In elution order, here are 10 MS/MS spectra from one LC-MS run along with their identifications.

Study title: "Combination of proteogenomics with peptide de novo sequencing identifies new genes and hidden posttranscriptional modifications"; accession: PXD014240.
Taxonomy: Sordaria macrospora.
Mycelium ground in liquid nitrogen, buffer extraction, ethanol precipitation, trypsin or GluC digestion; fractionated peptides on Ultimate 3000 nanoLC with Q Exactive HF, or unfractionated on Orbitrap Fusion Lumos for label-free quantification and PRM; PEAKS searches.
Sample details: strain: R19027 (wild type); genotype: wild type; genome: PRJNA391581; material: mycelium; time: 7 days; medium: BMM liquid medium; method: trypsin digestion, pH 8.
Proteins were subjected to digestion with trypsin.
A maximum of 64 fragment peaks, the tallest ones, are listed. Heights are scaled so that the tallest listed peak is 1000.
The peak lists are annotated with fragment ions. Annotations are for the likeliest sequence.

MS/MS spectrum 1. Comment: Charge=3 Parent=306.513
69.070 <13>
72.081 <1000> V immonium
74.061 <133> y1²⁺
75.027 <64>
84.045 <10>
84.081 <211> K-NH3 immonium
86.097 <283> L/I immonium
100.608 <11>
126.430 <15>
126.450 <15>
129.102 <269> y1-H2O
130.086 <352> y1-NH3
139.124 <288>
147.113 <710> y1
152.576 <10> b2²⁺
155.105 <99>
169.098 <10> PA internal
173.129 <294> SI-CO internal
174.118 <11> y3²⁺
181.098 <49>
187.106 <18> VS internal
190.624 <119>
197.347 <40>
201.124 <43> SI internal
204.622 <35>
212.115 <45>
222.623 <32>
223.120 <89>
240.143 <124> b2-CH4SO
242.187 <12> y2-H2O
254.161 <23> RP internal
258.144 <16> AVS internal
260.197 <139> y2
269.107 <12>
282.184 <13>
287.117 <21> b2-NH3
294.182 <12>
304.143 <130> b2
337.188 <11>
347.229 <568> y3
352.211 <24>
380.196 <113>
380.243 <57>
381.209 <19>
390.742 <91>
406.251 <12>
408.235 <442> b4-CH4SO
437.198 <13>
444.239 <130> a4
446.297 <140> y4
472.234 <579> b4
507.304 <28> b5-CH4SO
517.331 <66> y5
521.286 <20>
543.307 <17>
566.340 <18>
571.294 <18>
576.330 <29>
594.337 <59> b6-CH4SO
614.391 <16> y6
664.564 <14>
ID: M[Oxidation]RPAVSIK
Probability correct: 0.99
Chemical formula: C39H72N12O11S; Explained intensity: 80%; Source protein: CENP-V/GFA domain-containing protein (SMACR_01049, A0A8S8ZWY5); Stretches of unproven order: M1-R2

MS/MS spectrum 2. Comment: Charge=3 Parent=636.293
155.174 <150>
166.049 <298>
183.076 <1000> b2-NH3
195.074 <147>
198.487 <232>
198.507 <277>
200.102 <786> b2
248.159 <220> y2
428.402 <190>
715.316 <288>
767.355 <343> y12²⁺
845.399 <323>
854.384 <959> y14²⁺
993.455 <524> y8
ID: AQSSFQHQLQEM[Oxidation]NNTK
Probability correct: 0.90
Chemical formula: C78H123N25O29S; Explained intensity: 67%; Source protein: Protein BZZ1 (SMACR_03228, A0A8S8ZU97); Stretches of unproven order: A1-Q2, F5-Q8, L9-N14, T15-K16

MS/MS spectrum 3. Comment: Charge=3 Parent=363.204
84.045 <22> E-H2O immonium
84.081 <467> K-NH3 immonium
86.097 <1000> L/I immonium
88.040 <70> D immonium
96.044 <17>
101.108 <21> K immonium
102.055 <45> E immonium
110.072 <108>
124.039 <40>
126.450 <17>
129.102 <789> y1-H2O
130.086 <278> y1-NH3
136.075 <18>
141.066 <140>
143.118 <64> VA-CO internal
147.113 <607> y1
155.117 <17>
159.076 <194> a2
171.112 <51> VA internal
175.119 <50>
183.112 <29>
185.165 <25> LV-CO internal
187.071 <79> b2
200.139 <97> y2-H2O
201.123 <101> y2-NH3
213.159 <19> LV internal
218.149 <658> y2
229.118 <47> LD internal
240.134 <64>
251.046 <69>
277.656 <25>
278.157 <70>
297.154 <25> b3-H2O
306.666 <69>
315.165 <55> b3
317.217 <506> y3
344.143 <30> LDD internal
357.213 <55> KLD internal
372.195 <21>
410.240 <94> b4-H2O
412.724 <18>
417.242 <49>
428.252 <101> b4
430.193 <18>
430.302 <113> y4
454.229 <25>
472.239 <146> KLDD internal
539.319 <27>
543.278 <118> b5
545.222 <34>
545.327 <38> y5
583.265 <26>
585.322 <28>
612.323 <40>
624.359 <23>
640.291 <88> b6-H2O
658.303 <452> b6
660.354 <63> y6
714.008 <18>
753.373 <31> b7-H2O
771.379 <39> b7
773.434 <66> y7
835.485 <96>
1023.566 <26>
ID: GEKLDDLVAK
Probability correct: 0.99
Chemical formula: C47H82N12O17; Explained intensity: 85%; Source protein: Synaptobrevin homolog YKT6 (SMACR_01930, A0A8S8ZGL1); Stretches of unproven order: G1-E2

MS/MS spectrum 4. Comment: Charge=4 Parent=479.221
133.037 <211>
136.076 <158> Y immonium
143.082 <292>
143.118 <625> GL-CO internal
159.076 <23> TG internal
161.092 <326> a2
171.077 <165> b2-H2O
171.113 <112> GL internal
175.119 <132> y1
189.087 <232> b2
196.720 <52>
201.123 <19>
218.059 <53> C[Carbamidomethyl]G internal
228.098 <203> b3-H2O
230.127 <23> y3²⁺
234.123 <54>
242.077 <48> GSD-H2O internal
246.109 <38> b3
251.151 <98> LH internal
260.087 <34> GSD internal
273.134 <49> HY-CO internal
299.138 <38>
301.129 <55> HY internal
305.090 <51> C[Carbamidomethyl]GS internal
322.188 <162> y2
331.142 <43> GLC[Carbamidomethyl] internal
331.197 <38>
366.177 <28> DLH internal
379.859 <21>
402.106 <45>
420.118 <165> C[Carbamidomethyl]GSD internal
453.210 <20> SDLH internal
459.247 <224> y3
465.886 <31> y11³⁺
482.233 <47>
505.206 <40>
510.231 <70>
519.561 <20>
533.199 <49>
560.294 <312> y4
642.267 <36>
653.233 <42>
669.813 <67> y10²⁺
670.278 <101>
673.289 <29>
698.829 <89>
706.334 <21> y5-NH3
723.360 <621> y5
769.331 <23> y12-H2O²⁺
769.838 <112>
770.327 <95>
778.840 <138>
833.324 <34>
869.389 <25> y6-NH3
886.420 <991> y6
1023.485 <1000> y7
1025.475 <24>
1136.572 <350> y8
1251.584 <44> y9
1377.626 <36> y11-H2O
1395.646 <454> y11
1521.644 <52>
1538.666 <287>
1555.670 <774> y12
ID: STGLC[Carbamidomethyl]GSDLHYYTHFR
Probability correct: 0.99
Chemical formula: C84H120N24O26S; Explained intensity: 79%; Source protein: Enoyl reductase (ER) domain-containing protein (SMACR_06812, A0A8S8ZI93); Stretches of unproven order: S1-T2

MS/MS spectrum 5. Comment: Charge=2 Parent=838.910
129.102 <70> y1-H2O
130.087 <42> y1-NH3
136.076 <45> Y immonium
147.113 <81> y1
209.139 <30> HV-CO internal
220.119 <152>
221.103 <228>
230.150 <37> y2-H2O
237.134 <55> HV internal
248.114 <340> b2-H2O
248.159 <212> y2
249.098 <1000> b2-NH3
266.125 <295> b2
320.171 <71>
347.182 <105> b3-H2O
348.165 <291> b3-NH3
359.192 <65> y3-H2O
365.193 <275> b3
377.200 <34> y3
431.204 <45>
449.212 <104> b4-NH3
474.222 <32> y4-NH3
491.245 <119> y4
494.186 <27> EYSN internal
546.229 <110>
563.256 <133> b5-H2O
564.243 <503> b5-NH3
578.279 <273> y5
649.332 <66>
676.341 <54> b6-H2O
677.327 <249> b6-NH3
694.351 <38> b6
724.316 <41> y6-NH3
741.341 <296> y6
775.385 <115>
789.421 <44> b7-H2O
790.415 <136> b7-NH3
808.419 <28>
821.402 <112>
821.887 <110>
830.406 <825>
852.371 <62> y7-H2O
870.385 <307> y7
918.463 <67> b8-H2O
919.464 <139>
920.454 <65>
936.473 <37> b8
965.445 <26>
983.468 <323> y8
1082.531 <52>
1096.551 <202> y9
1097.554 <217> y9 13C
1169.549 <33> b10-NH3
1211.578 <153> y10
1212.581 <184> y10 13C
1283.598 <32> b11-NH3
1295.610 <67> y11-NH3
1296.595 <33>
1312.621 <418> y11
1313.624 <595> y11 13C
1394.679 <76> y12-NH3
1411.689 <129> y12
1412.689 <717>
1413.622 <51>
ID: QHVTDLLEYSNETK
Probability correct: 0.99
Chemical formula: C72H113N19O27; Explained intensity: 73%; Source protein: Ribosomal protein (SMACR_06705, A0A8S8ZX73); Stretches of unproven order: Q1-H2

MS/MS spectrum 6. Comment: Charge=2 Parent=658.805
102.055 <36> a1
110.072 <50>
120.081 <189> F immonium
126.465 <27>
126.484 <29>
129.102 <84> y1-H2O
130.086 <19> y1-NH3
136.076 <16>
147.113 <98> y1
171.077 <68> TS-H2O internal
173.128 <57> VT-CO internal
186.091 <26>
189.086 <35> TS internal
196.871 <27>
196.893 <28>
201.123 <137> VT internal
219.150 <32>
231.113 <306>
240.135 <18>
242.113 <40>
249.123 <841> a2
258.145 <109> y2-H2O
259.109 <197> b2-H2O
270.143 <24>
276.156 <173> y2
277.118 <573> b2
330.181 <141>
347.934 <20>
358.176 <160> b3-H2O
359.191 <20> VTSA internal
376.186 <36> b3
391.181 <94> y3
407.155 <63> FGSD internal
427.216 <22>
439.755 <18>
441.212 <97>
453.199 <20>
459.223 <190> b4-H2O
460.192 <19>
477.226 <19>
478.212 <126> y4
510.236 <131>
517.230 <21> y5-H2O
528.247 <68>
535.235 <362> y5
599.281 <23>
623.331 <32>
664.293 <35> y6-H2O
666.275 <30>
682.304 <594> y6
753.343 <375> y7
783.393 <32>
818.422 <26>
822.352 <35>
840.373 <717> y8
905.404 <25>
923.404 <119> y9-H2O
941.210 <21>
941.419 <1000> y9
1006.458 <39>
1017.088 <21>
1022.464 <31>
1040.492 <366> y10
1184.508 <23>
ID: EFVTSAFGSDEK
Probability correct: 0.99
Chemical formula: C58H85N13O22; Explained intensity: 82%; Source protein: Kynurenine formamidase (SMACR_06785, A0A8S8ZPL0); Stretches of unproven order: E1-F2

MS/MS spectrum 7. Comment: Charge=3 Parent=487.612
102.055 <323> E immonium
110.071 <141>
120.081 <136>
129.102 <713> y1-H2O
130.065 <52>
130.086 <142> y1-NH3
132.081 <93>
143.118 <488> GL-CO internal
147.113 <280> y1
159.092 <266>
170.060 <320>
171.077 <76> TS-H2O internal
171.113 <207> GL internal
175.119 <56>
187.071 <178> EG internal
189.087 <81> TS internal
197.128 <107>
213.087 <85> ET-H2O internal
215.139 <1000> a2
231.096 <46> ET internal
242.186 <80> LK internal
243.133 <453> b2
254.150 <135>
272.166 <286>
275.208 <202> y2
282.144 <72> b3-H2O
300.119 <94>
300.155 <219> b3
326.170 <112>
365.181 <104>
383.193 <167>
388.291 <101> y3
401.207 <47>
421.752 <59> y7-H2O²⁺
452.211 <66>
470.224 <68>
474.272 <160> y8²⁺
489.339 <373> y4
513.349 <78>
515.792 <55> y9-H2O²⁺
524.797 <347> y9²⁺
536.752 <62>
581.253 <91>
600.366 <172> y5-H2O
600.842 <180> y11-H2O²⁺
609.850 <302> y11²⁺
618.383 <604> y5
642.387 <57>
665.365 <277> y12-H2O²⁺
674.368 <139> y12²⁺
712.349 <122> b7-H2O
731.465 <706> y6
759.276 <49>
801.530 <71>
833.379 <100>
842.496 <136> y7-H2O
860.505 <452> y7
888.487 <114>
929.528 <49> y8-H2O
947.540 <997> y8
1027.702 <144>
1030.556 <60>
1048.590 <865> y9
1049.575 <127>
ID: IEGLTSEIETLKK
Probability correct: 0.99
Chemical formula: C64H113N15O23; Explained intensity: 77%; Source protein: GRIP domain-containing protein (SMACR_06837, A0A8S8ZL06); Stretches of unproven order: none

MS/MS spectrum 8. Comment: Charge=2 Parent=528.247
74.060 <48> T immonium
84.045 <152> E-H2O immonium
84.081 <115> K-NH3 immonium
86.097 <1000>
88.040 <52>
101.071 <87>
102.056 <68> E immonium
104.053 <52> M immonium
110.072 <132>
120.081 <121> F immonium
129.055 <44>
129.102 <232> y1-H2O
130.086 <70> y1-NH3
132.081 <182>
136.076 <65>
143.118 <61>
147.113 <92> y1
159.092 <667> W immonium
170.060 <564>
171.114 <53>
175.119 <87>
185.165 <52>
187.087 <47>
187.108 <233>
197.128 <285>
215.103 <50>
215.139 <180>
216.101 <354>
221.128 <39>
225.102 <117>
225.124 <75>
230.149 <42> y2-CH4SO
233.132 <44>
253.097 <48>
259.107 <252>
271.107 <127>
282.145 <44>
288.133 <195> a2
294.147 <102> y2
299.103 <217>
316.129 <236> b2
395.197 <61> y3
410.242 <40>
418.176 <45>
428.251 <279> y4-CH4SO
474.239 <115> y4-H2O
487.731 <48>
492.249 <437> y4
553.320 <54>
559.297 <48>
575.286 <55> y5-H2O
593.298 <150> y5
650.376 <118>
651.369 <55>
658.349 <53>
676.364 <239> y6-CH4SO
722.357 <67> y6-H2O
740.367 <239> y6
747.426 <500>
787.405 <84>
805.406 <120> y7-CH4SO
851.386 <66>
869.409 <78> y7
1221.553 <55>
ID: WEFTPTM[Oxidation]K
Probability correct: 0.99
Chemical formula: C49H70N10O14S; Explained intensity: 42%; Source protein: V-type proton ATPase catalytic subunit A (SMACR_07533, A0A8S8ZUJ3); Stretches of unproven order: none

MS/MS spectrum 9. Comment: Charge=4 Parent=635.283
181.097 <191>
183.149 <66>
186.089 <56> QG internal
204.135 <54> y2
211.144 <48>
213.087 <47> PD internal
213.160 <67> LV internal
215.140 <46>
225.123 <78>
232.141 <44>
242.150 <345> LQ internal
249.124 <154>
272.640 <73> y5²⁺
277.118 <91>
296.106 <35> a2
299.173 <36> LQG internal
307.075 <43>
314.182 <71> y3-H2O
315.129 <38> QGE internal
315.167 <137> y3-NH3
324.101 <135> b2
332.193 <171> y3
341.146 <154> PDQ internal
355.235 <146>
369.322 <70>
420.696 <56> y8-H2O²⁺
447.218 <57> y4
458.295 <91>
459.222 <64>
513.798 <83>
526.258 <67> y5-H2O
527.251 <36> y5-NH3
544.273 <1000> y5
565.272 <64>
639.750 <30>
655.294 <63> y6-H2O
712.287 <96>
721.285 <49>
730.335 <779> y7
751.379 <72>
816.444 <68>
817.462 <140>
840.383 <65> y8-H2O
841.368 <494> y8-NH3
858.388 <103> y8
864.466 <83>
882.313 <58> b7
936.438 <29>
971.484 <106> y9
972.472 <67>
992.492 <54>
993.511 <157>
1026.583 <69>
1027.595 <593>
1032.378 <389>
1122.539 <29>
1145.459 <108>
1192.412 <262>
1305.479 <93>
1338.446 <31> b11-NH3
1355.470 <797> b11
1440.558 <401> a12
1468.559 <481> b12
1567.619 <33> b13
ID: YC[Carbamidomethyl]GNSYHGWDDLVLQGEPDQGK
Probability correct: 0.99
Chemical formula: C110H156N30O38S; Explained intensity: 62%; Source protein: Rieske domain-containing protein (SMACR_09295, A0A8S9A1D5); Stretches of unproven order: Y1-C2, G3-H7, G8-D11, G16-E17, G21-K22

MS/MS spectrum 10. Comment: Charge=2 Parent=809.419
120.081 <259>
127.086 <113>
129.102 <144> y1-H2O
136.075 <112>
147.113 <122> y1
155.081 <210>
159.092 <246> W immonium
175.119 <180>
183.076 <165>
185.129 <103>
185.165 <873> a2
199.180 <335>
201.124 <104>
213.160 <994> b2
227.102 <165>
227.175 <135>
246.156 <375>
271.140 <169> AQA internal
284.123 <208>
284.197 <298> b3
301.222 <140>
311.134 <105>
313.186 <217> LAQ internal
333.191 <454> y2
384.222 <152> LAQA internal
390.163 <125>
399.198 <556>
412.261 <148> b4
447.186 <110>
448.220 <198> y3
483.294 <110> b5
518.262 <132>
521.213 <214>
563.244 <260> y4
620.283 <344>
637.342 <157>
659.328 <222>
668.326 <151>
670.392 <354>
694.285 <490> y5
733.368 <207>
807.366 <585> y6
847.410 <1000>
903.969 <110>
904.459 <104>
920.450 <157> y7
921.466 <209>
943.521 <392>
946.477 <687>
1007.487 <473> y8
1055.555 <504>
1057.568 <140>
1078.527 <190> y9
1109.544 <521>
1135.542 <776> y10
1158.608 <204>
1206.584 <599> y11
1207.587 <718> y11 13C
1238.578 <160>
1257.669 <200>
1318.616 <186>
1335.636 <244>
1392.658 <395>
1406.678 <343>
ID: VLAQAGASIIMDDWK
Probability correct: 0.99
Chemical formula: C72H116N18O22S; Explained intensity: 44%; Source protein: Uncharacterized protein (SMACR_02584, A0A8S8ZY91); Stretches of unproven order: V1-L2
Likely co-fragmented peptide: LLGPEYVNLVC[Carbamidomethyl]DAR/2 at m/z 809.92, with y1 = 175.119 | b2 = 227.175 | y2 = 246.156 | y4 = 521.213 | y5 = 620.283 | y6 = 733.368 | y7 = 847.410 | y8 = 946.477 | y9 = 1109.544 | y10 = 1238.578 | y11 = 1335.636 | y12 = 1392.658